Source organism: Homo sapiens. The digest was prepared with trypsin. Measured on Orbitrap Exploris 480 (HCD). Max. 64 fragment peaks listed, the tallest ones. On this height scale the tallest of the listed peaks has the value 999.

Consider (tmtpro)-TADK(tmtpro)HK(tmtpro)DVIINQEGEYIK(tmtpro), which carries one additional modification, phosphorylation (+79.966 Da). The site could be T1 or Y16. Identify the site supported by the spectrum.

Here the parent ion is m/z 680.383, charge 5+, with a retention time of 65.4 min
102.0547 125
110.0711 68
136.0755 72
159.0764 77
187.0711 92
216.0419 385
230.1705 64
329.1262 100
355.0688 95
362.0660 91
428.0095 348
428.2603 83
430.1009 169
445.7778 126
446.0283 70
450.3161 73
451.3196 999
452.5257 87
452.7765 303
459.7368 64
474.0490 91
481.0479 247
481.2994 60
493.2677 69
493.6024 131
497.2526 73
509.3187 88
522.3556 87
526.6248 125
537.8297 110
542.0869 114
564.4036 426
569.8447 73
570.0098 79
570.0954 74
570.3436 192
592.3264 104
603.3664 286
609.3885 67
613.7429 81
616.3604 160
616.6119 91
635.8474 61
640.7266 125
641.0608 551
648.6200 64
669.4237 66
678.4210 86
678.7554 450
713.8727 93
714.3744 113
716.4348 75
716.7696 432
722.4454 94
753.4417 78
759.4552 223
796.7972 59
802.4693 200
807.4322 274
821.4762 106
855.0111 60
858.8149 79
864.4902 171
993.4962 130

The modification lies on Y16, hence (tmtpro)-TADK(tmtpro)HK(tmtpro)DVIINQEGEY(ph)IK(tmtpro). Agreement with b9^3 at 641.0608, b10^3 at 678.7554 and b11^3 at 716.7696 is found for Y16 but not for T1.

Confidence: almost certain
What each peak is: y1 = 451.3196, y2 = 564.4036, y3 = 807.4322, y5 = 993.4962, y5^2 = 497.2526, b3 = 592.3264, b7^2 = 855.0111, b7^3 = 570.3436, b8^3 = 603.3664, b9^3 = 641.0608, b10^3 = 678.7554, b11^3 = 716.7696, b12^3 = 759.4552, b13^3 = 802.4693, b14^3 = 821.4762, b15^3 = 864.4902, y4-H2O^2 = 459.7368, internal-AD-CO = 159.0764, internal-AD = 187.0711, internal-GEY(ph) = 430.1009, E immonium = 102.0547, H immonium = 110.0711, Y immonium = 136.0755, Y(ph) immonium = 216.0419